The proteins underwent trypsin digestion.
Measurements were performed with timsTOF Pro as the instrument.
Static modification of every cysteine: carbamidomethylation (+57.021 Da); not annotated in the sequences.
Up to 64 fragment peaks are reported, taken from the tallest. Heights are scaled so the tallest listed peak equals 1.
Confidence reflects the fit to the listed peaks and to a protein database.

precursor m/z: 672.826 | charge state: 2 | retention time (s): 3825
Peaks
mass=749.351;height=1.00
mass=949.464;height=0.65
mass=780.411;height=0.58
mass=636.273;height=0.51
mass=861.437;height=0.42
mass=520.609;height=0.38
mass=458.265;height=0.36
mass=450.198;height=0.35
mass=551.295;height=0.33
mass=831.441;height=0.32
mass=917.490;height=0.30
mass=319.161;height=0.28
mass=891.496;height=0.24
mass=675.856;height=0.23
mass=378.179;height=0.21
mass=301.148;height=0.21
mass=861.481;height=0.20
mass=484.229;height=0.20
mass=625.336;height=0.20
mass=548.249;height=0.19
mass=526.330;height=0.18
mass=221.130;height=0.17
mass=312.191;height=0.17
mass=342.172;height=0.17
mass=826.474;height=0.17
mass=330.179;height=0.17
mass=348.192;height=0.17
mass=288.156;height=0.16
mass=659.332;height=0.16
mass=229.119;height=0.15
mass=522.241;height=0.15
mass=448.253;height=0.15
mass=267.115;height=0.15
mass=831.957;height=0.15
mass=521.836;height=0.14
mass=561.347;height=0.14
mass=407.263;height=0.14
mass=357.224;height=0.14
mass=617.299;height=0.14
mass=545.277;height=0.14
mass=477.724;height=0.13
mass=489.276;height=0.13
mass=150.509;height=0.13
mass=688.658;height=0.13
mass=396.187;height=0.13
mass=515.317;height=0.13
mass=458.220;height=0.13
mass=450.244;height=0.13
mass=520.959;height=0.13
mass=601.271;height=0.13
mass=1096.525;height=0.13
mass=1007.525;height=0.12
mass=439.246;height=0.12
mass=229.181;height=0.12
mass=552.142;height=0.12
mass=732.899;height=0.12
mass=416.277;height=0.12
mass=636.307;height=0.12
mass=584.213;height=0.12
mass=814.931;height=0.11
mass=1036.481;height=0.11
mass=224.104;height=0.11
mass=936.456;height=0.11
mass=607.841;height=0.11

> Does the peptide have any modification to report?
Yes, the peptide bears deamidation on N10.

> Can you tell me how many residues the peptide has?
Number of residues: 12.

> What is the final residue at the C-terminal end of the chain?
Lysine, symbol K.

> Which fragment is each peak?
m/z 319.161: y_3
m/z 450.198: y_4
m/z 636.273: y_6
m/z 749.351: y_7
m/z 949.464: y_9
m/z 1096.525: y_10
m/z 396.187: b_3
m/z 301.148: y_3-H2O
m/z 378.179: b_3-H2O
m/z 221.130: a_2
m/z 330.179: int(FSL-H2O)
m/z 348.192: int(FSL)

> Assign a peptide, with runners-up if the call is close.
1. FTFSLLDAMN[Deamidated]GK 90%

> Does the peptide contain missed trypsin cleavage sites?
None present.

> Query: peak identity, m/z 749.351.
The ion at m/z 749.351 is y_7, corresponding to the last 7 residues (LDAMNGK), charge 1+.

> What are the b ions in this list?
b3.

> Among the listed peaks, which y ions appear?
y3, y4, y6, y7, y9 and y10.